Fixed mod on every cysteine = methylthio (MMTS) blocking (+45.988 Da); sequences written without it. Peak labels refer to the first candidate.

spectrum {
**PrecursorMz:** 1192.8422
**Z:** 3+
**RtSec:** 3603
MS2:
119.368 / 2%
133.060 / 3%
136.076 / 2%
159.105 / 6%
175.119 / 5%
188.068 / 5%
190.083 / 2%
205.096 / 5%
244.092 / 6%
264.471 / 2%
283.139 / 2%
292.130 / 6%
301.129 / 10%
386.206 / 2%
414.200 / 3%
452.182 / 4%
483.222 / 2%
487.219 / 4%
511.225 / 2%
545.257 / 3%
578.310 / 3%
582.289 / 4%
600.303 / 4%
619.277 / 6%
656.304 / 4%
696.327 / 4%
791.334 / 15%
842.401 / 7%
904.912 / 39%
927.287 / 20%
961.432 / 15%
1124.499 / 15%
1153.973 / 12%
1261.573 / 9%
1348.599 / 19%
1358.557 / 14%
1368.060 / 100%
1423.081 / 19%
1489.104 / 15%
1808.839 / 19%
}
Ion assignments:
136.076	Imm-Y
175.119	y1
244.092	int NE
283.139	b3-H2O
301.129	int HY
414.200	int NEGL
487.219	b5
582.289	b6-H2O
600.303	b6
619.277	y4
696.327	b7-H2O
791.334	y6
842.401	b8
904.912	y15²⁺
961.432	y8
1124.499	y9
1153.973	y19²⁺
1261.573	y10
1348.599	y11
1368.060	y23²⁺
1423.081	y24-H2O²⁺
1489.104	y25²⁺
1808.839	y15
Candidate peptides:
1. SVNEGLNQPTDDSCFDPYTVSHYAVGDEWER (90%)
PTMs: only the fixed ones
Explained intensity: 80%
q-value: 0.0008
Source protein: Fibronectin (FN1, P02751)
Organism: Homo sapiens
Measured neutral mass: 3575.505 Da
Order not fixed by the main ion series: S1-G5, N7-Q8, P9-D12, S13-D16, P17-V20, A24-V25, G26-D27, E28-E30

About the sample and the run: Derived from Homo sapiens. Recorded for this sample: material: amniotic fluid. Protein digestion was performed with trypsin. Instrument used: Orbitrap Exploris 480.